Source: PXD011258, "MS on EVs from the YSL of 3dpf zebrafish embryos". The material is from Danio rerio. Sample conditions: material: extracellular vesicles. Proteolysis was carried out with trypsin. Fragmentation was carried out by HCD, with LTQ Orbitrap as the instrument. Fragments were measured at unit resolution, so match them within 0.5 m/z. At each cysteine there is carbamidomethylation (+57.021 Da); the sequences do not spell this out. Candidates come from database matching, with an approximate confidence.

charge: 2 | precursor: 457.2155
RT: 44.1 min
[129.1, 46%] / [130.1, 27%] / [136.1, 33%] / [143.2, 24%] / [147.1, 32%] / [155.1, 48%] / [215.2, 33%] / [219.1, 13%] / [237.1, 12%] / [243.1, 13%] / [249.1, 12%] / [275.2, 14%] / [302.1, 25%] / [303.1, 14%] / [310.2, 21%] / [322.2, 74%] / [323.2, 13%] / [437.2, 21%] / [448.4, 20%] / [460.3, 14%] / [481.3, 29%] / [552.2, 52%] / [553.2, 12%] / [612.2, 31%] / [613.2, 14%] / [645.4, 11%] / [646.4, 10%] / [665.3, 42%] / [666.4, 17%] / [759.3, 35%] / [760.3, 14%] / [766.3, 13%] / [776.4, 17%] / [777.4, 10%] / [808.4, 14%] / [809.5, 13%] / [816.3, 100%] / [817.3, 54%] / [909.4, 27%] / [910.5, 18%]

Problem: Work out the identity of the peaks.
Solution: 147.1 -> y1 | 310.2 -> y2 | 481.3 -> y4 | 612.2 -> y5 | 759.3 -> y6 | 816.3 -> y7 | 155.1 -> b2 | 302.1 -> b3 | 129.1 -> y1-H2O | 448.4 -> parent-H2O++ | 136.1 -> immonium Y | 613.2 -> y5 isotope | 760.3 -> y6 isotope | 817.3 -> y7 isotope

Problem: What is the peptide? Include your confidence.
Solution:
#1 PGFMGNYK: 99%

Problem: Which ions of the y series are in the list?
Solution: y1, y2, y4, y5, y6 and y7.

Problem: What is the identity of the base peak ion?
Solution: You are looking at y7 at m/z 816.3, which corresponds to the last 7 residues (GFMGNYK), charge 1+.